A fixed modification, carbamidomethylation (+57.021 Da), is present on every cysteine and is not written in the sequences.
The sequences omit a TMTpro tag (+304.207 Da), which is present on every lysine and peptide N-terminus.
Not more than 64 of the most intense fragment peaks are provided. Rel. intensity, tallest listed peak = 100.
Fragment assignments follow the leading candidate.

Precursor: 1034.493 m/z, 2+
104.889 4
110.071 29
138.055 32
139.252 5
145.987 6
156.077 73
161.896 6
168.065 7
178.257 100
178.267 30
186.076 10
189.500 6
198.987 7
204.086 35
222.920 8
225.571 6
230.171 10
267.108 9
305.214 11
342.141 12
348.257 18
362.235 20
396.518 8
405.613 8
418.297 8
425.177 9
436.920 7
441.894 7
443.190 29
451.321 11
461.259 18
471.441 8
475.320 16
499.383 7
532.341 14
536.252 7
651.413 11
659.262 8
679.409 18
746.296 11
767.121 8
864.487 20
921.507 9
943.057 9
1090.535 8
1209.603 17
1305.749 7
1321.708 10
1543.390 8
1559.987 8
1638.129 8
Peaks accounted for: 156.08 [y1], 110.07 [imm. H], 443.19 [y4], 362.24 [b1], 864.49 [b6], 679.41 [b4], 1209.60 [b10], 475.32 [b2], 532.34 [b3], 342.14 [y3], 746.30 [y7], 651.41 [a4], 305.21 [intact tag], 921.51 [b7], 425.18 [y4-H2O], 267.11 [y2-H2O], 659.26 [y6]
Top candidate: GIGFGQGAGCLSTDTGEH
Conf.: 99%
Mods: only the fixed ones
Formula: C80[13C]7H135N23[15N]2O31S
Intensity explained: 42%
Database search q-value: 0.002
Species: Mus musculus
Neutral mass: 2066.971 Da
Cleavage: one end was not made by the enzyme
Residues whose order the peaks leave open: G5-Q6, A8-C10, T13-D14, G16-E17

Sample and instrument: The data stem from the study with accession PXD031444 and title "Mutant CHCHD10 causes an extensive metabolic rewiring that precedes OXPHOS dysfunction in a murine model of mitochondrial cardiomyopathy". This one is from Mus musculus. Conditions of this sample: material: heart. Protease used: trypsin. The peptide ions were fragmented by HCD; the mass spectrometer was Orbitrap Fusion Lumos.